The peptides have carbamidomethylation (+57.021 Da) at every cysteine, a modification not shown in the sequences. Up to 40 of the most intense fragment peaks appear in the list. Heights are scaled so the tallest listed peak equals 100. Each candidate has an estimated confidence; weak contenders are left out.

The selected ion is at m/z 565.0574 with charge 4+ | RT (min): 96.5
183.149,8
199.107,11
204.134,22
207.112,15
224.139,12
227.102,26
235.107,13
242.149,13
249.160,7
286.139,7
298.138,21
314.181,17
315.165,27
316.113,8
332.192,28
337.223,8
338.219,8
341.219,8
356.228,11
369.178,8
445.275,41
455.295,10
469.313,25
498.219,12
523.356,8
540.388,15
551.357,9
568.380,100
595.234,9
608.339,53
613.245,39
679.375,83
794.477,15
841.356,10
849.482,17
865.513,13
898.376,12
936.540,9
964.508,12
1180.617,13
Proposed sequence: KNILVPEAAEDLDGLAYLQGK
Conf.: secure
Could also be: none
Modifications: none | Precursor error: +0.1 ppm | Share of listed intensity explained: 88% | Cleavages seen: 13 of 20 | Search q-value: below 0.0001 | Protein match: Glucose-6-phosphate isomerase (pgi, Q9X670) | Protein's organism: Streptococcus mutans | Measured neutral mass: 2256.200 Da | Stretches of unproven order: K1-I3, P6-E7, A9-D11, G14-L15, G20-K21
Interpreted peaks:
183.149,8 [none]
199.107,11 [internal PE-CO]
204.134,22 [y2]
207.112,15 [internal AY-CO]
224.139,12 [none]
227.102,26 [internal PE]
235.107,13 [internal AY]
242.149,13 [internal LQ]
249.160,7 [none]
286.139,7 [internal LDG]
298.138,21 [internal PEA]
314.181,17 [y3-H2O]
315.165,27 [y3-NH3]
316.113,8 [internal AED]
332.192,28 [y3]
337.223,8 [none]
338.219,8 [b3-H2O]
341.219,8 [internal NIL]
356.228,11 [b3]
369.178,8 [internal PEAA]
445.275,41 [y4]
455.295,10 [none]
469.313,25 [b4]
498.219,12 [internal PEAAE]
523.356,8 [none]
540.388,15 [a5]
551.357,9 [b5-NH3]
568.380,100 [b5]
595.234,9 [none]
608.339,53 [y5]
613.245,39 [internal PEAAED]
679.375,83 [y6]
794.477,15 [b7]
841.356,10 [none]
849.482,17 [y8]
865.513,13 [b8]
898.376,12 [none]
936.540,9 [none]
964.508,12 [y9]
1180.617,13 [b11]

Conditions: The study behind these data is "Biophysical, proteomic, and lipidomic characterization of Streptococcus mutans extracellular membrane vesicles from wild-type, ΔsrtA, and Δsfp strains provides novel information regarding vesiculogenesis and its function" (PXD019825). Sample source (organism): Streptococcus mutans serotype C. Conditions of this sample: material: cytoplasmic membrane; medium: Terleckyj defined medium; genotype: srtA deletion. Cleaved with trypsin. The measurements were made on Q Exactive HF.